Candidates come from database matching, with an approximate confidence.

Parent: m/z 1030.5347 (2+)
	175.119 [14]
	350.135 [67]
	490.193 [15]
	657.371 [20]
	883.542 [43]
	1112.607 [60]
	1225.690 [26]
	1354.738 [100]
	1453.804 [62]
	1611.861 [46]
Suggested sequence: SDFVSAVELNDLLTGGAPVR, probability 0.90
PTMs: none | Precursor error: -1.8 ppm | Share of listed intensity explained: 97% | Bond coverage: 9 of 19 | Neutral mass: 2059.055 Da
Marked peaks:
175.119 → y1
350.135 → b3
657.371 → y7
883.542 → y9
1112.607 → y11
1225.690 → y12
1354.738 → y13
1453.804 → y14
1611.861 → y16

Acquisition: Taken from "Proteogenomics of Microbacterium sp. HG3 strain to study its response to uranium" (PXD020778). The sample was prepared from Microbacterium sp. Recorded for this sample: strain: HG3. The proteins had been digested by trypsin. For these measurements the instrument was Q Exactive HF.